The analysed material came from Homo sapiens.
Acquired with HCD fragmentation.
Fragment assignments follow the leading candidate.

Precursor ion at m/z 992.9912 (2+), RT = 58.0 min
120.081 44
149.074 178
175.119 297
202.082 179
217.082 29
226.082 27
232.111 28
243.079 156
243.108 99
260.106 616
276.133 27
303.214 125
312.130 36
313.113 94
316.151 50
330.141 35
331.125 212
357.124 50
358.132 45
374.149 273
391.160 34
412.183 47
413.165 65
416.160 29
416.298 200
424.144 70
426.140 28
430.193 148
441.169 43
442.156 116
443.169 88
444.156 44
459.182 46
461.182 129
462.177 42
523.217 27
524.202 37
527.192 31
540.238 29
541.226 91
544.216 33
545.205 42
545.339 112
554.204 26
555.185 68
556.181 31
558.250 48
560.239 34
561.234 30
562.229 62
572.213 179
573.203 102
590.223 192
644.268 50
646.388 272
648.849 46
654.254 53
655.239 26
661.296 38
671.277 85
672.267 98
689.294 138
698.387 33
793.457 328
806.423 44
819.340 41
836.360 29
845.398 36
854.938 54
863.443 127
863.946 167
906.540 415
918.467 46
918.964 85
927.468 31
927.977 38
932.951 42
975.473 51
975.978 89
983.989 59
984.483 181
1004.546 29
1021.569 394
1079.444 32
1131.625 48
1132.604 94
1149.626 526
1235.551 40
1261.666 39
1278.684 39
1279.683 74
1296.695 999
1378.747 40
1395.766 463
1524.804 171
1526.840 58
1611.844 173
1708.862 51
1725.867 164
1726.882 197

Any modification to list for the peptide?
No modification to report.

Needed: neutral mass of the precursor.
1983.968 Da [(m/z − 1.00728) × 2].

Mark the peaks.
F immonium (120.081); y1 (175.119); int. NS (202.082); int. SE (217.082); a2 (232.111); b2-NH3 (243.079); int. QN (243.108); b2 (260.106); int. FQ (276.133); y2 (303.214); int. QNS-H2O (312.130); int. NSE-H2O (313.113); int. SEV (316.151); int. QNS (330.141); int. NSE (331.125); b3-NH3 (357.124); b3 (374.149); int. FQD (391.160); y3 (416.298); int. NSEV (430.193); b4-H2O (443.169); b4-NH3 (444.156); int. QNSE (459.182); b4 (461.182); y4 (545.339); a5 (562.229); b5-H2O (572.213); b5-NH3 (573.203); b5 (590.223); y5 (646.388); y10^2 (648.849); a6 (661.296); b6-H2O (671.277); b6-NH3 (672.267); b6 (689.294); y11^2 (698.387); y6 (793.457); y13^2 (806.423); b7-NH3 (819.340); b7 (836.360); y14-NH3^2 (854.938); y14^2 (863.443); y14^2 iso1 (863.946); y7 (906.540); y15-H2O^2 (918.467); y15-NH3^2 (918.964); y15^2 (927.468); y15^2 iso1 (927.977); parent-H2O^2 (983.989); parent-NH3^2 (984.483); y8-NH3 (1004.546); y8 (1021.569); b9 (1079.444); y9-H2O (1131.625); y9-NH3 (1132.604); y9 (1149.626); y10-H2O (1278.684); y10 (1296.695); y11-NH3 (1378.747); y11 (1395.766); y12 (1524.804); y13 (1611.844); y14-NH3 (1708.862); y14 (1725.867); y14 iso1 (1726.882)

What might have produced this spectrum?
MQNSEVFQDLFTELKR, secure, 99%

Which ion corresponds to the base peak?
mz=1296.695; ion=y10; description=the last 10 residues (FQDLFTELKR), charge 1+

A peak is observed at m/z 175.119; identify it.
The identity of the m/z 175.119 peak is y1: the last residue (R), charge 1+.

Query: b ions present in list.
b2, b3, b4, b5, b6, b7 and b9.